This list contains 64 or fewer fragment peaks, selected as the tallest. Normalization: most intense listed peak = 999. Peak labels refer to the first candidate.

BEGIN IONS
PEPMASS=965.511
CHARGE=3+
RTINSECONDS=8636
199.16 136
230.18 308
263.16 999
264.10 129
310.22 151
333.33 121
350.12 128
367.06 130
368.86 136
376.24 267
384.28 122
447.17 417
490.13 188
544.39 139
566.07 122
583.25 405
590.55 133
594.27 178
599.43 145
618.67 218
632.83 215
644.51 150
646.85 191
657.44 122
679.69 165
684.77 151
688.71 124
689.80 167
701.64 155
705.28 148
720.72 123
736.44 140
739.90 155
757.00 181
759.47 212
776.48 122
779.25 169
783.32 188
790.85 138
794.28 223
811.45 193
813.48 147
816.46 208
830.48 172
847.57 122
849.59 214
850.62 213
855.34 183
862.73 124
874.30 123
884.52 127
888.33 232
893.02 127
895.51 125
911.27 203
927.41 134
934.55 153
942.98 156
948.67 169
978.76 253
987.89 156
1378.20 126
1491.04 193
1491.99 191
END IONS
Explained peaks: 263.16 (y2), 447.17 (y4), 583.25 (b9^2), 978.76 (b7), 849.59 (b6), 1491.04 (b12), 1491.99 (b12 M+1), 490.13 (b7^2), 594.27 (y5), 736.44 (b5), 368.86 (b5^2), 350.12 (y3)
Interpretation: (tmt)-QHAAVLEEGVLNPETTVVAIFPSPM(ox) (confidence 99%)
Chemical formula: C127[13C]4H209N30[15N]O40S
Matched intensity: 29%
Backbone bonds with an ion: 9 of 24
Protein match: Bifunctional 3'-phosphoadenosine 5'-phosphosulfate synthase 1 (PAPSS1, O43252)
Observed mass: 2893.511 Da
Specificity: one end was not made by the enzyme
Order taken from the database: Q1-V5, E8-G9, V10-N12, P13-I20, P24-M25

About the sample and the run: The sample was sourced from Homo sapiens. Cleaved with trypsin. Instrument = Orbitrap Fusion; fragmentation = HCD. Fragment tolerance: 0.5 m/z.